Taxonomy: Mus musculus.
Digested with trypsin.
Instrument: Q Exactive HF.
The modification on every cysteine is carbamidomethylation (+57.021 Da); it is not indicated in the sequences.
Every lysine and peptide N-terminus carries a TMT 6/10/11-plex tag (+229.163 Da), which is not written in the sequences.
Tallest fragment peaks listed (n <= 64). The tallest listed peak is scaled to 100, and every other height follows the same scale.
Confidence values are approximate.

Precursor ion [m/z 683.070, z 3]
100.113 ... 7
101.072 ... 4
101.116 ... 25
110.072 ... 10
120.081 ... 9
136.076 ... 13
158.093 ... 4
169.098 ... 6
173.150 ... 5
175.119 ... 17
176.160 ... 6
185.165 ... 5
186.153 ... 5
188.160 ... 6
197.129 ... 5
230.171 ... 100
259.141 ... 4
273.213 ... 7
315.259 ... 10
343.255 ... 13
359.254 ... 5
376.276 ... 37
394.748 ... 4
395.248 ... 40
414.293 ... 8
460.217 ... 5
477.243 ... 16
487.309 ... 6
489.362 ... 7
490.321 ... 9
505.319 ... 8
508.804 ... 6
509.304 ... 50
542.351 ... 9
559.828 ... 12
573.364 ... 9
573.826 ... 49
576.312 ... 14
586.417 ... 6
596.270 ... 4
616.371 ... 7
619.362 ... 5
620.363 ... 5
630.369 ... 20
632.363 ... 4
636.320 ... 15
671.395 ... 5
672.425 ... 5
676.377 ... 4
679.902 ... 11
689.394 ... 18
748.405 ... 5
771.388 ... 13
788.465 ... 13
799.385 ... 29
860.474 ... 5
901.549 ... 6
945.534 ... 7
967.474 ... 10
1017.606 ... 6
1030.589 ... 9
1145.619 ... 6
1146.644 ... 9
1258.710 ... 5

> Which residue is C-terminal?
Arginine [R].

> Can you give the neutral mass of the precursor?
2046.188 Da [(m/z − 1.00728) × 3].

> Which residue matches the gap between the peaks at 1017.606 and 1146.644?
The gap equals 129.038 and corresponds to glutamate (E), which has a residue mass of 129.043.

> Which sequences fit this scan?
KSDIDEIVLVGGSTR - 99%

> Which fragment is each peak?
* 158.093 = y1-NH3
* 175.119 = y1
* 230.171 = whole tag
* 259.141 = y2-NH3
* 395.248 = b3^2
* 460.217 = y5-NH3
* 477.243 = y5
* 509.304 = b5^2
* 573.826 = b6^2
* 576.312 = y6
* 630.369 = b7^2
* 679.902 = b8^2
* 689.394 = y7
* 788.465 = y8
* 901.549 = y9
* 1017.606 = b5
* 1030.589 = y10
* 1145.619 = y11
* 1146.644 = b6
* 1258.710 = y12

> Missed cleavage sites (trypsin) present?
missed=1; after K1.

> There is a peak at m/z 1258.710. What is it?
At m/z 1258.710 the ion is y12, which denotes the last 12 residues (IDEIVLVGGSTR), charge 1+.

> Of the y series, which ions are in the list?
y1, y5, y6, y7, y8, y9, y10, y11 and y12.